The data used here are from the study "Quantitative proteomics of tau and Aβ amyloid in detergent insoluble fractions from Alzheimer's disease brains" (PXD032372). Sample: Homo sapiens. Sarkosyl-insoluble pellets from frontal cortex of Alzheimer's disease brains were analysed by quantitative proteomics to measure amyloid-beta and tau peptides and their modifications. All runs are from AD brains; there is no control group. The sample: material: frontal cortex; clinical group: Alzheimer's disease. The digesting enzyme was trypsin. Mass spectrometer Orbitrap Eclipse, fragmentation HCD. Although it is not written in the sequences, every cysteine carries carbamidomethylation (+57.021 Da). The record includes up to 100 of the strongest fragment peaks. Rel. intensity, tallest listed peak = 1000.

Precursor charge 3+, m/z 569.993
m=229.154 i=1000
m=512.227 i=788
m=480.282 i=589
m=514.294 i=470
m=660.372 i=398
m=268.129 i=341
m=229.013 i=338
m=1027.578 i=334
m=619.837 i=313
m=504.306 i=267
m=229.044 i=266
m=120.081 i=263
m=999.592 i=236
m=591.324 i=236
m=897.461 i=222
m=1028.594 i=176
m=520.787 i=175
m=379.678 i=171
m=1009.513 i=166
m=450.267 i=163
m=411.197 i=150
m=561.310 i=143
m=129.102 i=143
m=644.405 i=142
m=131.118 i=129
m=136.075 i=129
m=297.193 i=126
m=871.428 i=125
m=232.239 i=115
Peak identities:
229.154: y2
504.306: b4
450.267: b8^2+
1027.578: b9
514.294: b9^2+
591.324: b11^2+
619.837: b12^2+
Peptide candidates:
- RPLHPALNQPGGLQPL [high]
Mods: none; Chemical formula: C77H126N24O20; Bonds covered: 6 of 15; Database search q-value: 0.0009; Protein: Ras GTPase-activating protein nGAP (RASAL2, Q9UJF2); Peptide ends: one end was not made by the enzyme; Residues the ladder does not order: R1-H4, P5-N8, P10-G11, L13-Q14, P15-L16